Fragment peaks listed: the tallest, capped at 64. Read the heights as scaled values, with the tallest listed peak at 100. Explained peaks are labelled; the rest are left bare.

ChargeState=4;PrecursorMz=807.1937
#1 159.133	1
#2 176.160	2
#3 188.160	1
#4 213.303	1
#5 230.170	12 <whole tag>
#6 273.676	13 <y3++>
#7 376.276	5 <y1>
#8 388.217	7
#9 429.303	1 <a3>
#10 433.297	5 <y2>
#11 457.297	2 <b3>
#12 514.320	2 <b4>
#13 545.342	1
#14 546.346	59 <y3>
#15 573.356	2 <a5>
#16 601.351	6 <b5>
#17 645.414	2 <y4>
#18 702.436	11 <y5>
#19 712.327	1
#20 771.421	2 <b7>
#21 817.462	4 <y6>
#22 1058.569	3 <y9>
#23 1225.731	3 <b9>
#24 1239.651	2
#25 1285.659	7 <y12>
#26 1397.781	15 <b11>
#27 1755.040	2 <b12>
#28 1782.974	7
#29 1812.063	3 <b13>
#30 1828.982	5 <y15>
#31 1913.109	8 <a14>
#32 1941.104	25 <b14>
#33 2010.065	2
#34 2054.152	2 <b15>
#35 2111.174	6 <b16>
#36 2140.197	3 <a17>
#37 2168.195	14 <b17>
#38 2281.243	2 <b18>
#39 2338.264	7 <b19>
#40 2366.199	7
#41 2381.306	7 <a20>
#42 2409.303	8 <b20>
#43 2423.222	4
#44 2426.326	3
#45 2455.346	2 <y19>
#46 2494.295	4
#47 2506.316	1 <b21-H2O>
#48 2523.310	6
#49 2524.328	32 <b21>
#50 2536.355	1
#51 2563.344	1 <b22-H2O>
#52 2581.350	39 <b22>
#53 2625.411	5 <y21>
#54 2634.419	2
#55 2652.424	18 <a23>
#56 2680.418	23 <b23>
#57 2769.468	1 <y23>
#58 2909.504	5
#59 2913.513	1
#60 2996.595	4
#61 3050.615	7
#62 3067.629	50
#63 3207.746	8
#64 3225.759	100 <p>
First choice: (+229.16)-GGLGSP(+15.99)GPK(+229.16)GDK(+229.16)GEP(+15.99)GGP(+15.99)GADGVP(+15.99)GK(+229.16) (likely, 75%)

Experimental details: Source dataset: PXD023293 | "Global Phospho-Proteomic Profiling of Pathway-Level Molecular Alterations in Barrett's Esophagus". Sample species: Homo sapiens. Sample details: material: esophageal biopsy; multiplexed: Barrett's esophagus, paired adjacent normal and non-Barrett's control biopsies. Digest: trypsin. Analysis was carried out on Q Exactive HF-X. Where isotope peaks gave a fragment's charge, it was converted to its singly charged m/z.